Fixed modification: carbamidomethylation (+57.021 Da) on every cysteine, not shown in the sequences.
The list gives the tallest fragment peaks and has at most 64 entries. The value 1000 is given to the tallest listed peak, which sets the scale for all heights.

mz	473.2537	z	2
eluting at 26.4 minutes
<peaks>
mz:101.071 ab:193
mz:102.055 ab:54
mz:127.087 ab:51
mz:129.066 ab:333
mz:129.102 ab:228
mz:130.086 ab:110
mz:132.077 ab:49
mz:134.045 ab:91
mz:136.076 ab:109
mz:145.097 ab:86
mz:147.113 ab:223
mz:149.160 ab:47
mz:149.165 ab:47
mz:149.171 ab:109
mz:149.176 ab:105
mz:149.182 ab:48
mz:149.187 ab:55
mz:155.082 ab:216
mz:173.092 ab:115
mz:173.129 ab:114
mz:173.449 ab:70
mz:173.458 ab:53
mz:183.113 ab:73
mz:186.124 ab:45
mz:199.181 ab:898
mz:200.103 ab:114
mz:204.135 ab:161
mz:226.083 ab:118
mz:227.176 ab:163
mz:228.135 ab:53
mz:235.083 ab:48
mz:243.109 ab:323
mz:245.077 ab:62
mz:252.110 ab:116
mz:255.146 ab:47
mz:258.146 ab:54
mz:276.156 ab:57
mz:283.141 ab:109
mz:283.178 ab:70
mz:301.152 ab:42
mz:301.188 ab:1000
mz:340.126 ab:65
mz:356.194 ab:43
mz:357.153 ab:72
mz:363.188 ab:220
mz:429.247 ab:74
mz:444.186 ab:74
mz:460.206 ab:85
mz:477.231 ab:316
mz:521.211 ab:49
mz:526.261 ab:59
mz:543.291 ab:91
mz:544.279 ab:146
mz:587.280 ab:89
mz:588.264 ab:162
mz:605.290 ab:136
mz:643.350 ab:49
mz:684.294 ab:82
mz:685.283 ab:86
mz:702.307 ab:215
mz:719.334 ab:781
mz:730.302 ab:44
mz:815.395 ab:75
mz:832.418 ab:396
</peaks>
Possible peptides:
* ILNQNSEK (0.99)
Mods: none | Chemical formula: C39H68N12O15 | Calculated monoisotopic mass: 944.4927 Da | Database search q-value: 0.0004 | Precursor neutral mass: 944.493 Da
Peak assignments:
- 147.113: y(1) +K
- 276.156: y(2) +E
- 363.188: y(3) +S
- 477.231: y(4) +N
- 605.290: y(5) +Q
- 719.334: y(6) +N
- 832.418: y(7) +L
- 227.176: b(2) +IL
- 129.102: y(1)-H2O
- 130.086: y(1)-NH3
- 258.146: y(2)-H2O
- 460.206: y(4)-NH3
- 587.280: y(5)-H2O
- 588.264: y(5)-NH3
- 702.307: y(6)-NH3
- 815.395: y(7)-NH3
- 199.181: a(2)
- 228.135: int. LN
- 243.109: int. NQ
- 356.194: int. LNQ
- 357.153: int. NQN
- 444.186: int. NQNS
- 101.071: imm Q
- 102.055: imm E
Further peaks fit a co-eluting peptide: GAATVNGAPGK [z=2] - b(2) 129.066, b(3) 200.103, y(2) 204.135, b(4) 301.152, y(3) 301.188, y(5) 429.247, y(6) 543.291

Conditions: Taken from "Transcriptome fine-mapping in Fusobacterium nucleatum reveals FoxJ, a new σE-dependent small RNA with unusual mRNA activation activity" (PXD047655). In terms of species, the sample is from Fusobacterium nucleatum subsp. nucleatum ATCC 23726. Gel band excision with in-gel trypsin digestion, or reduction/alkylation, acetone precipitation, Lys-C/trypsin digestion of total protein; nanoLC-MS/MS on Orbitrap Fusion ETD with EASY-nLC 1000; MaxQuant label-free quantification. Protease used: trypsin. The instrument was Orbitrap Fusion, and the fragmentation method was HCD.